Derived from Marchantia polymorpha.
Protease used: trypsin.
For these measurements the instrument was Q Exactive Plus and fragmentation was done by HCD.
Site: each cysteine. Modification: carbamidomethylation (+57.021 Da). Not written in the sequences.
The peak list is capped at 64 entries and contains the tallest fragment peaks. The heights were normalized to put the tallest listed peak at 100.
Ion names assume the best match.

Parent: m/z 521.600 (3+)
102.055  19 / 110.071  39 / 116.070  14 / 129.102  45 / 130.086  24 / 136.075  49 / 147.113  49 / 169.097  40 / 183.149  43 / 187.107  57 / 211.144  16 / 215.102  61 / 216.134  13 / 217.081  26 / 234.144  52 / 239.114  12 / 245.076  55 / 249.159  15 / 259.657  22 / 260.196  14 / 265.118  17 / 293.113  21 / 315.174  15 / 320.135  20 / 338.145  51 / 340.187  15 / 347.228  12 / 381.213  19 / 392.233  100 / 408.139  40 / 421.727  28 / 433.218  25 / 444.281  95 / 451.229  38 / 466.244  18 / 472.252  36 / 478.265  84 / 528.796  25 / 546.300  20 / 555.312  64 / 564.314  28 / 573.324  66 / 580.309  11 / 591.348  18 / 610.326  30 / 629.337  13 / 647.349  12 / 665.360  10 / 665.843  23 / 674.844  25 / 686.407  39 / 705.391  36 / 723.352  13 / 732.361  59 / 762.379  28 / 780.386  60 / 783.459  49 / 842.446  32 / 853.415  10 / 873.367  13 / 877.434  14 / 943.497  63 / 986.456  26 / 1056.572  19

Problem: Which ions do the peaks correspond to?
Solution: 147.113 = y(1) +K, 234.144 = y(2) +S, 381.213 = y(3) +F, 478.265 = y(4) +P, 591.348 = y(5) +L, 705.391 = y(6) +N, 842.446 = y(7) +H, 421.727 = y(7)²⁺, 943.497 = y(8) +T, 472.252 = y(8)²⁺, 1056.572 = y(9) +I, 528.796 = y(9)²⁺, 610.326 = y(10)²⁺ +Y, 674.844 = y(11)²⁺ +E, 732.361 = y(12)²⁺ +D, 215.102 = b(2) +VD, 129.102 = y(1)-H2O, 130.086 = y(1)-NH3, 216.134 = y(2)-H2O, 665.843 = y(11)-H2O²⁺, 723.352 = y(12)-H2O²⁺, 187.107 = a(2), 183.149 = LP-CO internal, 211.144 = LP internal, 217.081 = DE-CO internal, 239.114 = TH internal, 245.076 = DE internal, 265.118 = EY-CO internal, 293.113 = EY internal, 408.139 = DEY internal, 102.055 = immonium E, 110.071 = immonium H, 136.075 = immonium Y

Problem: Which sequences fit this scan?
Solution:
- VDEYITHNLPFSK (0.99)
Probable second peptide in the scan: EAHLLTDPIEPSLK, 3+, precursor 521.62. Ions: 260.196 = y(2), 338.145 = b(3), 347.228 = y(3), 444.281 = y(4), 451.229 = b(4), 564.314 = b(5), 573.324 = y(5), 665.360 = b(6), 686.407 = y(6), 780.386 = b(7), 783.459 = y(7), 877.434 = b(8)